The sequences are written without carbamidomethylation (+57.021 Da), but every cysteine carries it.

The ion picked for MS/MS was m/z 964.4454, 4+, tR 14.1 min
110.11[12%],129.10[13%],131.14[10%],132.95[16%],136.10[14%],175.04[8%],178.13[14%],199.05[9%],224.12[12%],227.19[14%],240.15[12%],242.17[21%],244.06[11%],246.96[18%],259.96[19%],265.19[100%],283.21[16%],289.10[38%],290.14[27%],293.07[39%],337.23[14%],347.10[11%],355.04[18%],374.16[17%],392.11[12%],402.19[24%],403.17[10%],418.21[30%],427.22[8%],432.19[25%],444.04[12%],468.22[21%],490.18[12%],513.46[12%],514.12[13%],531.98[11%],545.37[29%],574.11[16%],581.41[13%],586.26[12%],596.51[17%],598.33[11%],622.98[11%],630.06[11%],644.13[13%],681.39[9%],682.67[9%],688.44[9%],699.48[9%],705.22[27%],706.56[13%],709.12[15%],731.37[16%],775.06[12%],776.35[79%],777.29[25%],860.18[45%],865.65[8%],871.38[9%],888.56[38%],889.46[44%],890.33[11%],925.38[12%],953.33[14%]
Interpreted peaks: 175.04 y1, 432.19 y4, 545.37 y5, 705.22 y6, 776.35 y7, 889.46 y8, 622.98 y11^2, 731.37 y13^2, 860.18 y15^2, 888.56 y16^2, 293.07 b2, 392.11 b3, 953.33 b7, 244.06 y2-H2O, 374.16 b3-H2O, 265.19 a2, 925.38 a7 or y25^3, 110.11 imm. H, 136.10 imm. Y, 777.29 y7 13C, 890.33 y8 13C
Ranking:
- EYVCQLCEKPGSLLLCEGPCCGAFHLACLGLSR	99%
Modifications: only the fixed ones; Formula: C163H260N46O50S6; Calculated monoisotopic mass: 3853.7541 Da; Precursor error: -0.4 ppm; Matched intensity: 49%; Neutral mass: 3853.752 Da; Residues the ladder does not order: E1-Y2, C4-C7, E8-E17, P19-C20, C21-G22, A23-H25, G30-S32

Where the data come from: Cleaved with trypsin. Run on Orbitrap Fusion Lumos. Expect fragment mass errors of up to 0.5 m/z.